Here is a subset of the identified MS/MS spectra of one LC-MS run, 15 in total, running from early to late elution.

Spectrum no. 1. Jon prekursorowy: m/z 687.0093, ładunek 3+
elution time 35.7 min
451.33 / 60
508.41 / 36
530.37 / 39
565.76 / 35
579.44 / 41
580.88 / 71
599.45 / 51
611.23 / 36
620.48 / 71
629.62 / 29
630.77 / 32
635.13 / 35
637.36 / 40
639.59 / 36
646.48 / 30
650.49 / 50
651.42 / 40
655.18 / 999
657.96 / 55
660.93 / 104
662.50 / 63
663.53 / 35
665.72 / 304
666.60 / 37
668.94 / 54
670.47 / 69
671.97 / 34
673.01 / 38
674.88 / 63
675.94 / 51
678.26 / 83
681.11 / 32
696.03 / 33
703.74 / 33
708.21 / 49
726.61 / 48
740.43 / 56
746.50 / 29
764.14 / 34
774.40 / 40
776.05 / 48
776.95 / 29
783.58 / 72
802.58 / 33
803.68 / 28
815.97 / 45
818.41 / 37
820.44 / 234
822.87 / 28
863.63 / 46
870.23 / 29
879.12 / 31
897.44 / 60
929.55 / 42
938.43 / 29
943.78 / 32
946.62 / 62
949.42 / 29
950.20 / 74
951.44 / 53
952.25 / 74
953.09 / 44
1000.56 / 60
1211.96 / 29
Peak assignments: 929.55 -> y8, 1000.56 -> y9, 820.44 -> y14^2+, 620.48 -> b3, 783.58 -> b4, 946.62 -> b5
Suggested sequence: [TMTpro]-DSIYYIAGTC[Carbamidomethyl]GNHQR
Reliability: strong, 90%
Protein's organism: Homo sapiens

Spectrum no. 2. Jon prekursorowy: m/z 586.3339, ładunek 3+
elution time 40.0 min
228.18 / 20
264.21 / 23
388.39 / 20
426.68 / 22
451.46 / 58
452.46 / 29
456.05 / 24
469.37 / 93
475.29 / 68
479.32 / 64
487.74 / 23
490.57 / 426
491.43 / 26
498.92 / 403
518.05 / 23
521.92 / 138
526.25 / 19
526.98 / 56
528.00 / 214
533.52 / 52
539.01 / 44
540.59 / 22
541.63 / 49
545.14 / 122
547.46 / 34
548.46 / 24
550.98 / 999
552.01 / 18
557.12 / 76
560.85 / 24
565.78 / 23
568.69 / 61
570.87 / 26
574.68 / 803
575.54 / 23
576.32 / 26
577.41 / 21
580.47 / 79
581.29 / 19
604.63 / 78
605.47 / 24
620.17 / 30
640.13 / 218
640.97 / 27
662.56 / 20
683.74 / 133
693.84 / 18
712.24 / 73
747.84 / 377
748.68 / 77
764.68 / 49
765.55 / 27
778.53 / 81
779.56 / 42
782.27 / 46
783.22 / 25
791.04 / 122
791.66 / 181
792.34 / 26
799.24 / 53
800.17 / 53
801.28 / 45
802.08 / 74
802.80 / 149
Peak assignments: 264.21 -> y3, 479.32 -> y6, 778.53 -> y9, 547.46 -> b2, 490.57 -> b3^2+, 640.13 -> b6^2+, 683.74 -> b7^2+, 747.84 -> b9^2+, 791.04 -> b10^2+, 779.56 -> y9 13C
Suggested sequence: [TMTpro]-ELK[TMTpro]PMASGASSA
Reliability: very strong, 99%
Protein's organism: Homo sapiens

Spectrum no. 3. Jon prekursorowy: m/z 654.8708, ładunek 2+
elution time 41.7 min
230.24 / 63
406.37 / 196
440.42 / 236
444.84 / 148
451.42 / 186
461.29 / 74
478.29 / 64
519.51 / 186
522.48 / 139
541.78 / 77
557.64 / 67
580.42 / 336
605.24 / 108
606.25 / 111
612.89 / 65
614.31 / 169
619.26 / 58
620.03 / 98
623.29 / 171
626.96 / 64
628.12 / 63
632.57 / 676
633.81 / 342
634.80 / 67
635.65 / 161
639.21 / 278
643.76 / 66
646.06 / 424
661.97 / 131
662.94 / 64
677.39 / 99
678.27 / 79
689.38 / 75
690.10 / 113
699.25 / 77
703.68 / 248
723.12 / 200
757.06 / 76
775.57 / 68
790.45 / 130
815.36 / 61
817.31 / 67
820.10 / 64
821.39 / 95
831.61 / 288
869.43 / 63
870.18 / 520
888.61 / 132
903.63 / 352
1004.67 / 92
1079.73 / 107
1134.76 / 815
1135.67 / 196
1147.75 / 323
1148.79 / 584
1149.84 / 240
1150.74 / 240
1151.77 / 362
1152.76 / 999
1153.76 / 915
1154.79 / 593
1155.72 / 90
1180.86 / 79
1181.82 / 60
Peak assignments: 478.29 -> y4, 606.25 -> y5, 677.39 -> y6, 790.45 -> y7, 903.63 -> y8, 406.37 -> b1, 519.51 -> b2, 632.57 -> b3, 703.68 -> b4, 831.61 -> b5, 888.61 -> b6, 1134.76 -> b8, 461.29 -> y4-NH3, 646.06 -> prec-H2O^2+, 1135.67 -> b8 13C
Suggested sequence: [TMTpro]-TLLAQGMDR
Reliability: very strong, 99%
Protein's organism: Homo sapiens

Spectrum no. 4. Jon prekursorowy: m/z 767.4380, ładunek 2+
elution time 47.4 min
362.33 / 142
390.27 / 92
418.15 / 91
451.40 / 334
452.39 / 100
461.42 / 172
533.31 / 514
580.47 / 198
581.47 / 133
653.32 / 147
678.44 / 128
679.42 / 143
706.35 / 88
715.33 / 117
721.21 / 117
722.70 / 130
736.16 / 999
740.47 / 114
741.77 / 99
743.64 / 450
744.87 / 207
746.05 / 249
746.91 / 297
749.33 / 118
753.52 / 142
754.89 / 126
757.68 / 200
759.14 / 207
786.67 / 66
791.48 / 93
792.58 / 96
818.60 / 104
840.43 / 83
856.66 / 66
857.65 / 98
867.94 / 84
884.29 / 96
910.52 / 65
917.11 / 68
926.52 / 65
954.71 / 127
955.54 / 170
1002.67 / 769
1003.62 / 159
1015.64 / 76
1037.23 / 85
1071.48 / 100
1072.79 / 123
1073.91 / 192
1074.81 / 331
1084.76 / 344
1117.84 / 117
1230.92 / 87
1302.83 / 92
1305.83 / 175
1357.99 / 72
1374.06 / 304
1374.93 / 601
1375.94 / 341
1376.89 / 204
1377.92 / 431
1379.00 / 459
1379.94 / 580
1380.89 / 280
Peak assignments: 451.40 -> y1, 580.47 -> y2, 743.64 -> y3, 856.66 -> y4, 362.33 -> b1, 461.42 -> b2, 678.44 -> b4, 791.48 -> b5, 954.71 -> b6, 926.52 -> a6, 452.39 -> y1 13C
Suggested sequence: [TMTpro]-GVGC[Carbamidomethyl]LYEK[TMTpro]
Reliability: strong, 90%
Protein's organism: Homo sapiens

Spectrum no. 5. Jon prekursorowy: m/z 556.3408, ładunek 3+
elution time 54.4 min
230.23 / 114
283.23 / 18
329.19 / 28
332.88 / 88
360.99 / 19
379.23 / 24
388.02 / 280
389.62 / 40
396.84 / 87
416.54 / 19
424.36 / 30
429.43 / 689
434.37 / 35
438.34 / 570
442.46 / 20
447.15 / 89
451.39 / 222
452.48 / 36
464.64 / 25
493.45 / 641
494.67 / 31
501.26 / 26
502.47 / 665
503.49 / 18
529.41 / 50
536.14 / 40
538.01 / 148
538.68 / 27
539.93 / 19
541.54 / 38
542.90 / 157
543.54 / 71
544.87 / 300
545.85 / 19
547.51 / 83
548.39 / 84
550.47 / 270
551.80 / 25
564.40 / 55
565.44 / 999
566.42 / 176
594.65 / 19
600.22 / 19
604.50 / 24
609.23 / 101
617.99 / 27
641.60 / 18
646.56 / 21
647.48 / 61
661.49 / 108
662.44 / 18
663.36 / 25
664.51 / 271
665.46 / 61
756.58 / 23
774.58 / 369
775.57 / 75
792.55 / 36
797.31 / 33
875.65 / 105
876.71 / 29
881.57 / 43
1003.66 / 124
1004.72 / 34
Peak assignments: 451.39 -> y1, 565.44 -> y2, 664.51 -> y3, 332.88 -> y3^2+, 792.55 -> y4, 396.84 -> y4^2+, 447.15 -> y5^2+, 547.51 -> b2, 604.50 -> b3, 661.49 -> b4, 388.02 -> b5^2+, 875.65 -> b6, 438.34 -> b6^2+, 1003.66 -> b7, 502.47 -> b7^2+, 548.39 -> y2-NH3, 646.56 -> y3-H2O, 647.48 -> y3-NH3, 529.41 -> b2-H2O, 756.58 -> b5-H2O, 429.43 -> b6-H2O^2+, 493.45 -> b7-H2O^2+, 542.90 -> b8-H2O^2+, 609.23 -> b9^2+ or y9-NH3^2+, 774.58 -> b5 or y4-H2O, 550.47 -> prec-H2O^3+, 452.48 -> y1 13C, 566.42 -> y2 13C, 662.44 -> b4 13C, 665.46 -> y3 13C, 876.71 -> b6 13C, 1004.72 -> b7 13C
Suggested sequence: [TMTpro]-EIGGLTQVNK[TMTpro]
Reliability: very strong, 99%
Protein's organism: Homo sapiens

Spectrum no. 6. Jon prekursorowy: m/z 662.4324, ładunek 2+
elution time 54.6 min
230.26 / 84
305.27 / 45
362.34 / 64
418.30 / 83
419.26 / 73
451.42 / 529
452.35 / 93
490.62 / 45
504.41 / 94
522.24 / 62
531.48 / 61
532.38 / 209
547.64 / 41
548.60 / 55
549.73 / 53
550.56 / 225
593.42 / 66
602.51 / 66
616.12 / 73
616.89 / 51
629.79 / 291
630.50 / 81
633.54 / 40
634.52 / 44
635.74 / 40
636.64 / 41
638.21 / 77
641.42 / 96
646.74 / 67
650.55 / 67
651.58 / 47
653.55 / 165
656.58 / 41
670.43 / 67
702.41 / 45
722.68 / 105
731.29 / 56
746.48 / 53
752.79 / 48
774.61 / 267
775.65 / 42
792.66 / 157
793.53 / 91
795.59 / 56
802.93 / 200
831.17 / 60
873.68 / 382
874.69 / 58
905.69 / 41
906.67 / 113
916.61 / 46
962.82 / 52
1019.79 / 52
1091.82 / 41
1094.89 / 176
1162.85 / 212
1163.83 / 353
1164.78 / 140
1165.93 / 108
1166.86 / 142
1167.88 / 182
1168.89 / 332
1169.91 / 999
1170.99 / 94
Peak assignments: 451.42 -> y1, 593.42 -> y3, 722.68 -> y4, 906.67 -> y6, 418.30 -> b1, 531.48 -> b2, 602.51 -> b3, 873.68 -> b6, 504.41 -> y2-H2O, 774.61 -> a5, 653.55 -> prec-H2O^2+, 452.35 -> y1 13C, 874.69 -> b6 13C
Suggested sequence: [TMTpro]-ILAEAAK[TMTpro]
Reliability: strong, 90%
Protein's organism: Homo sapiens

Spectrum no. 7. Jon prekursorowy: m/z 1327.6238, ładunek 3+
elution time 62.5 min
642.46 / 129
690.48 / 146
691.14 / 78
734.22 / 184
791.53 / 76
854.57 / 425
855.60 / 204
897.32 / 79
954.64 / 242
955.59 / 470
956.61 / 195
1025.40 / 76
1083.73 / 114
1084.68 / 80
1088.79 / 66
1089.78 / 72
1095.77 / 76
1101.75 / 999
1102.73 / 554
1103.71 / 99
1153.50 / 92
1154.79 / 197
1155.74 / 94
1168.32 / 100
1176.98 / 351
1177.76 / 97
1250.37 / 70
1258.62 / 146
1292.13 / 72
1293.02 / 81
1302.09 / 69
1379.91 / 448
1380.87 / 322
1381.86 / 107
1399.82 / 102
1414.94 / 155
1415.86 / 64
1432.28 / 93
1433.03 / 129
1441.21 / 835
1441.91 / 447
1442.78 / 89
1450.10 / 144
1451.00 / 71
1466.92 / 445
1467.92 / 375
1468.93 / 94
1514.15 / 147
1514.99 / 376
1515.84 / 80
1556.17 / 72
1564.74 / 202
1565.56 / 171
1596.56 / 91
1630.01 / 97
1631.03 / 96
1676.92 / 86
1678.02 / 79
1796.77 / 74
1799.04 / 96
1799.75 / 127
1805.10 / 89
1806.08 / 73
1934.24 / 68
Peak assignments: 642.46 -> y5, 854.57 -> y7, 955.59 -> y8, 1083.73 -> y9, 1154.79 -> y10, 1379.91 -> y12, 690.48 -> y12^2+, 1466.92 -> y13, 734.22 -> y13^2+, 1630.01 -> y14, 897.32 -> y15^2+, 1025.40 -> y17^2+, 1153.50 -> y19^2+, 791.53 -> b5, 954.64 -> b6, 1101.75 -> b7, 1399.82 -> b10, 1676.92 -> b12, 1805.10 -> b13, 1176.98 -> b17^2+, 1302.09 -> b19^2+, 1450.10 -> b22^2+, 1293.02 -> b19-H2O^2+, 1514.15 -> b23^2+ or y25^2+, 855.60 -> y7 13C, 956.61 -> y8 13C, 1102.73 -> b7 13C, 1155.74 -> y10 13C, 1380.87 -> y12 13C, 1467.92 -> y13 13C, 1631.03 -> y14 13C, 1678.02 -> b12 13C, 1806.08 -> b13 13C
Suggested sequence: [TMTpro]-SPSSQYFPSNNYQQQQYYSPQAQTPDQQPNR
Reliability: very strong, 99%
Protein's organism: Homo sapiens

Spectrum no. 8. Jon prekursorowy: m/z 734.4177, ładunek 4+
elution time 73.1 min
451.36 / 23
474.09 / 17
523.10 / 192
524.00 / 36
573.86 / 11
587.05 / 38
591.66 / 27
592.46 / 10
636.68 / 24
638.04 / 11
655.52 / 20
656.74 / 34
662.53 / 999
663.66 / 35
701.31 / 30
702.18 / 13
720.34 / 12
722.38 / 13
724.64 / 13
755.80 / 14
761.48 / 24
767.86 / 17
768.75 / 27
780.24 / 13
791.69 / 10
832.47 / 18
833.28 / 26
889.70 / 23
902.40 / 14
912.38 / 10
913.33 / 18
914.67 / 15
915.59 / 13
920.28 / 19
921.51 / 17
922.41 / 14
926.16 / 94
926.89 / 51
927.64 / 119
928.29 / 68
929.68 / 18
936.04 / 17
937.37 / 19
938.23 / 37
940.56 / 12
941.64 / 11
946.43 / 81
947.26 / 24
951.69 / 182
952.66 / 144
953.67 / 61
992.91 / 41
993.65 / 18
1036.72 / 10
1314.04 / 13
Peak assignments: 451.36 -> y1, 951.69 -> y6, 946.43 -> y15^2+, 523.10 -> b6^2+, 587.05 -> b7^2+, 636.68 -> b8^2+, 992.91 -> b15^2+, 926.16 -> b14-H2O^2+
Suggested sequence: [TMTpro]-RLLELDQVEGTGRPDPQAGFK[TMTpro]
Reliability: very strong, 99%
Protein's organism: Homo sapiens

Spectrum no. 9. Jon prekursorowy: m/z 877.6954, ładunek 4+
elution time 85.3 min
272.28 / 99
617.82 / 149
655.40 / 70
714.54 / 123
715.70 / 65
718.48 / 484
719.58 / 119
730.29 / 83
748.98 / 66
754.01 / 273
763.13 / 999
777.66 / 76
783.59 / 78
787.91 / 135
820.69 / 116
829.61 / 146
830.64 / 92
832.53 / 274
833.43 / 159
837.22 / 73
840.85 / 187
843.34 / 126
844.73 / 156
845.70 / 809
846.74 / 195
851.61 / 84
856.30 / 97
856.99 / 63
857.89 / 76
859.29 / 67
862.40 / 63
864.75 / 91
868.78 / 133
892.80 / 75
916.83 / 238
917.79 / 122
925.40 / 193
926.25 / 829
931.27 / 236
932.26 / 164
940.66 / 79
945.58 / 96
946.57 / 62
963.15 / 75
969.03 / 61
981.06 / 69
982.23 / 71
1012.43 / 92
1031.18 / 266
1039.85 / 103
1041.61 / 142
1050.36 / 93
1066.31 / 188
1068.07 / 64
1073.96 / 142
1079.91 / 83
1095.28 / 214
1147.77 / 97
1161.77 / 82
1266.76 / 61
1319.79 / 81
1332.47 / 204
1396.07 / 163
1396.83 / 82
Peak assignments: 272.28 -> y2, 718.48 -> y6, 832.53 -> y7, 945.58 -> y8, 1161.77 -> y10, 1319.79 -> y12, 829.61 -> y15^2+, 851.61 -> b6, 655.40 -> b10^2+, 763.13 -> b12^2+, 926.25 -> b15^2+, 1031.18 -> b17^2+, 1095.28 -> b18^2+, 1396.07 -> b24^2+, 719.58 -> y6 13C, 946.57 -> y8 13C
Suggested sequence: [TMTpro]-GSLSTTSHFSSQPQTPIQGTSELNPFSDPR
Reliability: strong, 90%
Protein's organism: Homo sapiens

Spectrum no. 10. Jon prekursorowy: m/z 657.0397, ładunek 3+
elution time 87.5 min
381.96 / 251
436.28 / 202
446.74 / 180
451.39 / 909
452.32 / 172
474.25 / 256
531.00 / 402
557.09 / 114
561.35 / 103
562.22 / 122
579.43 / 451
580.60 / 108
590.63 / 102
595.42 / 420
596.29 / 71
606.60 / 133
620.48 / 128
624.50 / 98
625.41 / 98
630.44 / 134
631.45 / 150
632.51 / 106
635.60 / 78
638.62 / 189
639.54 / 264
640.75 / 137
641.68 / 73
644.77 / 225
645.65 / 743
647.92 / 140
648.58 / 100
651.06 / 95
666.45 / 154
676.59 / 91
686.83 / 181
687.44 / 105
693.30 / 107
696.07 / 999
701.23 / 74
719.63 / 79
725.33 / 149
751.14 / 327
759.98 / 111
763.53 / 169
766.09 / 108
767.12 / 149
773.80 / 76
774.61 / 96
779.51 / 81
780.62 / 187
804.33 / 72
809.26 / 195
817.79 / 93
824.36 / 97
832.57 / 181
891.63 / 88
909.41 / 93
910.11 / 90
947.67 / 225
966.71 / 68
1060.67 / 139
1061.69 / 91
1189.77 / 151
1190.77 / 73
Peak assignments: 451.39 -> y1, 579.43 -> y2, 666.45 -> y3, 780.62 -> y4, 436.28 -> b1, 832.57 -> b5, 947.67 -> b6, 474.25 -> b6^2+, 1060.67 -> b7, 531.00 -> b7^2+, 1189.77 -> b8, 595.42 -> b8^2+, 696.07 -> b10^2+, 759.98 -> b11^2+, 763.53 -> y4-NH3, 751.14 -> b11-H2O^2+, 452.32 -> y1 13C, 580.60 -> y2 13C, 1061.69 -> b7 13C, 1190.77 -> b8 13C
Suggested sequence: [TMTpro]-MPVSIDLENSQK[TMTpro]
Reliability: very strong, 99%
Protein's organism: Homo sapiens

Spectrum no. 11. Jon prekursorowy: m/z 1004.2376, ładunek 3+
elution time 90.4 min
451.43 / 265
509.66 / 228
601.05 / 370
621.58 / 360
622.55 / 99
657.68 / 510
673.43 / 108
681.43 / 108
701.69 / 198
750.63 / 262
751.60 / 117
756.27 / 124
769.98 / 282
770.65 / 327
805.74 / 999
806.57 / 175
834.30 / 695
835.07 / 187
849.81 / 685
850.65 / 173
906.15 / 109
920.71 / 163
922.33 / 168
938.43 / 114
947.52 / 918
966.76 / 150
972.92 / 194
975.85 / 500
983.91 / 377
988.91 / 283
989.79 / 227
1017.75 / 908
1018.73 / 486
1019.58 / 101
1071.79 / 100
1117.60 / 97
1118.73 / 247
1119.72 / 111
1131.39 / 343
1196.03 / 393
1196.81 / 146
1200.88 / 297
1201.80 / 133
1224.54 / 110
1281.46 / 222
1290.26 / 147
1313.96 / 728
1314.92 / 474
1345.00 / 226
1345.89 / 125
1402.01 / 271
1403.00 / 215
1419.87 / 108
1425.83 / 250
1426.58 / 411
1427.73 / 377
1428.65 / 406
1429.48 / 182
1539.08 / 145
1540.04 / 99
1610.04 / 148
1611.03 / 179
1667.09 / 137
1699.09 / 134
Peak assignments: 451.43 -> y1, 621.58 -> y3, 750.63 -> y4, 920.71 -> y6, 1017.75 -> y7, 509.66 -> y7^2+, 1118.73 -> y8, 1345.00 -> y10, 1402.01 -> y11, 701.69 -> y11^2+, 849.81 -> y14^2+, 906.15 -> y15^2+, 1071.79 -> b7, 1200.88 -> b8, 601.05 -> b8^2+, 1313.96 -> b9, 657.68 -> b9^2+, 1539.08 -> b11, 769.98 -> b11^2+, 1610.04 -> b12, 805.74 -> b12^2+, 1667.09 -> b13, 834.30 -> b13^2+, 1131.39 -> b19^2+, 1196.03 -> b20^2+, 988.91 -> b16-H2O^2+, 1224.54 -> b21^2+ or y21-NH3^2+, 622.55 -> y3 13C, 751.60 -> y4 13C, 1018.73 -> y7 13C, 1119.72 -> y8 13C, 1201.80 -> b8 13C, 1314.92 -> b9 13C, 1345.89 -> y10 13C, 1403.00 -> y11 13C, 1540.04 -> b11 13C, 1611.03 -> b12 13C
Suggested sequence: [TMTpro]-QNRPSLAELPQAGPETPGLEGLK[TMTpro]
Reliability: very strong, 99%
Protein's organism: Homo sapiens

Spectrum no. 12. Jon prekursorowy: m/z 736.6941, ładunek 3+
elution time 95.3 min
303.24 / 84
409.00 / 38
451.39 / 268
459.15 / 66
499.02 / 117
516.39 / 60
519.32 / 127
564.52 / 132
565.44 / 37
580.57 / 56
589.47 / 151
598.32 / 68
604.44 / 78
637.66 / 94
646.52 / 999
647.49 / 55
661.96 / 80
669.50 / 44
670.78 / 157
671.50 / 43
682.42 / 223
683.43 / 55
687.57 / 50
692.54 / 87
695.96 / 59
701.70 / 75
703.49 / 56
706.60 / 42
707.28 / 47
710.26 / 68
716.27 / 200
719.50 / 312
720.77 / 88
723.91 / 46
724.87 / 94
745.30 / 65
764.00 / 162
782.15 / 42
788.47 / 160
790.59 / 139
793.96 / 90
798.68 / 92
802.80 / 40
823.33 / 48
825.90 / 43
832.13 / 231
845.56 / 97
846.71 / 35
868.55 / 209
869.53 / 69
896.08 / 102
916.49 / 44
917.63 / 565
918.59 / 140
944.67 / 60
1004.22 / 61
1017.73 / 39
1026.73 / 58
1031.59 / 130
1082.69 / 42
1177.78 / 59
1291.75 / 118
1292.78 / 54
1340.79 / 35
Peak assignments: 303.24 -> y2, 519.32 -> y4, 682.42 -> y5, 868.55 -> y6, 1031.59 -> y7, 516.39 -> y7^2+, 1291.75 -> y9, 646.52 -> y9^2+, 604.44 -> b3, 719.50 -> b4, 917.63 -> b6, 1177.78 -> b8, 1340.79 -> b9, 670.78 -> b9^2+, 764.00 -> b10^2+, 845.56 -> b11^2+, 896.08 -> b12^2+, 1017.73 -> b14^2+, 793.96 -> y12-H2O^2+, 499.02 -> b7-H2O^2+, 580.57 -> b8-H2O^2+, 661.96 -> b9-H2O^2+, 944.67 -> b13-H2O^2+, 788.47 -> a5, 683.43 -> y5 13C, 869.53 -> y6 13C, 918.59 -> b6 13C, 1292.78 -> y9 13C
Suggested sequence: [TMTpro]-EGIDPTPYYWYTDQR
Reliability: very strong, 99%
Protein's organism: Homo sapiens

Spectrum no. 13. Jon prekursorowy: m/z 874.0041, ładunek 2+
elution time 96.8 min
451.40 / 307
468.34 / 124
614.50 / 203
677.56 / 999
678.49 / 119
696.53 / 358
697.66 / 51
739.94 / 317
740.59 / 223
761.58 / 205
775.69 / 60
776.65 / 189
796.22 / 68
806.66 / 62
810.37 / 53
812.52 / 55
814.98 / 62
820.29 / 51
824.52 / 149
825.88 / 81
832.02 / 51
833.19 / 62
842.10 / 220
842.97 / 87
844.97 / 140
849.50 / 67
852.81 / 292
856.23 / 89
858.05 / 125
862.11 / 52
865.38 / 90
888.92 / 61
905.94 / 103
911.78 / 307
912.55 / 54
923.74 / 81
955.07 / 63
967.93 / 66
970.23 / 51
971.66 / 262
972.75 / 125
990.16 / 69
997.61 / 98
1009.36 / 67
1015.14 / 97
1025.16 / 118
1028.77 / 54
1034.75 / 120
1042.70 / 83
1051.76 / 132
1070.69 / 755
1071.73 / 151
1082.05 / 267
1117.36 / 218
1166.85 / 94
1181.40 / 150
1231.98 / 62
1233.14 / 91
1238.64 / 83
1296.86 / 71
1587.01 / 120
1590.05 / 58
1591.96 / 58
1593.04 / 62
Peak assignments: 451.40 -> y1, 677.56 -> y3, 776.65 -> y4, 923.74 -> y5, 1051.76 -> y6, 1166.85 -> y7, 468.34 -> b1, 696.53 -> b3, 824.52 -> b4, 971.66 -> b5, 1070.69 -> b6, 1296.86 -> b8, 1034.75 -> y6-NH3, 806.66 -> b4-H2O, 1042.70 -> a6, 865.38 -> prec-H2O^2+, 697.66 -> b3 13C, 972.75 -> b5 13C, 1071.73 -> b6 13C
Suggested sequence: [TMTpro]-YLDQFVPEK[TMTpro]
Reliability: very strong, 99%
Protein's organism: Homo sapiens

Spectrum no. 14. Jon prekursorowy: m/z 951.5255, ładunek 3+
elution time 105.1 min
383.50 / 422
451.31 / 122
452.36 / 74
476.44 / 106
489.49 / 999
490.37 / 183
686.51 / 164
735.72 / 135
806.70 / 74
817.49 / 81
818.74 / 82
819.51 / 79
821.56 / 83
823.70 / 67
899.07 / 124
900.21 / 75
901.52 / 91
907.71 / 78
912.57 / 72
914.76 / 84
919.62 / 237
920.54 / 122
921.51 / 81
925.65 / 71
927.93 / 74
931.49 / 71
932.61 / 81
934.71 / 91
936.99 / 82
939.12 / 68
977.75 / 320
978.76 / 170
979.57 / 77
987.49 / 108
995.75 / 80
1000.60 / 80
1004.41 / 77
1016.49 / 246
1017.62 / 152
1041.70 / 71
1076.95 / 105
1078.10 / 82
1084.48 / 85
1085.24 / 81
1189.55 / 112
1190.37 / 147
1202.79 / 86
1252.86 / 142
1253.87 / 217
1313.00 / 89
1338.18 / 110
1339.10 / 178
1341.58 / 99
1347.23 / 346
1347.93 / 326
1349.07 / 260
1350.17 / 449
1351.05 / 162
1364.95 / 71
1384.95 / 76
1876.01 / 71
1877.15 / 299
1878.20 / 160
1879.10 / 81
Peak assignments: 451.31 -> y1, 383.50 -> y4^2+, 977.75 -> y6, 489.49 -> y6^2+, 1084.48 -> y16^2+, 1189.55 -> y18^2+, 476.44 -> b2, 686.51 -> b4, 901.52 -> b6, 1016.49 -> b7, 735.72 -> b11^2+, 1876.01 -> b14, 987.49 -> b15^2+, 1202.79 -> y8-H2O, 978.76 -> y6 13C, 1017.62 -> b7 13C
Suggested sequence: [TMTpro]-GNPLSQDILNLYQDPDGTRK[TMTpro]
Reliability: strong, 90%
Protein's organism: Homo sapiens

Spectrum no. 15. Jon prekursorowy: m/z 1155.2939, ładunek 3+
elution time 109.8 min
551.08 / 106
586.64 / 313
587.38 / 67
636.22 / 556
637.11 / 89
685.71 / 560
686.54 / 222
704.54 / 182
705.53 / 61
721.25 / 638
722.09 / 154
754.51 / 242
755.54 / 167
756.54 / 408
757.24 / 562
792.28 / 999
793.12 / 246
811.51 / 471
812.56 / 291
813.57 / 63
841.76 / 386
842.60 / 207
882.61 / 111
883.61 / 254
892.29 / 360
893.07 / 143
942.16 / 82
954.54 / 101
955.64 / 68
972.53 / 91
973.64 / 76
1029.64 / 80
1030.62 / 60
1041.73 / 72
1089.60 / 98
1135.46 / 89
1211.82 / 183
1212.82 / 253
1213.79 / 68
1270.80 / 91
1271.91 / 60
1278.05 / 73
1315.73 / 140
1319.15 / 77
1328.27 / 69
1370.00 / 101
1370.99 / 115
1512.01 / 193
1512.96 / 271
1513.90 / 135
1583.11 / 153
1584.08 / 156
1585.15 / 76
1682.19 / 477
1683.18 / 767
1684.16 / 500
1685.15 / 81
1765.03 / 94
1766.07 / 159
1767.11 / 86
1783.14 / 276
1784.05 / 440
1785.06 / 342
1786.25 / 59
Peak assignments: 754.51 -> y8, 811.51 -> y9, 882.61 -> y10, 1211.82 -> y15, 1783.14 -> y22, 892.29 -> y22^2+, 704.54 -> b4, 1029.64 -> b7, 551.08 -> b8^2+, 586.64 -> b9^2+, 1270.80 -> b10, 636.22 -> b10^2+, 1370.00 -> b11, 685.71 -> b11^2+, 721.25 -> b12^2+, 1583.11 -> b14, 792.28 -> b14^2+, 1682.19 -> b15, 841.76 -> b15^2+, 1212.82 -> b25^2+, 1765.03 -> y22-H2O, 1766.07 -> y22-NH3, 756.54 -> y19^2+ or b13^2+, 705.53 -> b4 13C, 812.56 -> y9 13C, 1030.62 -> b7 13C, 1271.91 -> b10 13C, 1584.08 -> b14 13C, 1767.11 -> y22-NH3 13C
Suggested sequence: [Acetyl]-AASK[TMTpro]PVEAAVVAAAVPSSGSGVGGGGTAGPGTGGLPR
Reliability: strong, 90%
Protein's organism: Homo sapiens

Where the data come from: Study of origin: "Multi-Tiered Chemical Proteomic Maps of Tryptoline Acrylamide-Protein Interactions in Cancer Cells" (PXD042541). Organism(s): Homo sapiens. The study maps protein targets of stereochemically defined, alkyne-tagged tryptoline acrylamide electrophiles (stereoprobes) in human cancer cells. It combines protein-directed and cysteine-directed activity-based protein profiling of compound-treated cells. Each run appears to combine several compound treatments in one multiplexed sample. Recorded for this sample: strain: Ramos; material: cells. Digestion: trypsin. Precursor fragmentation: CID. Fragment m/z values are accurate only to about 0.5.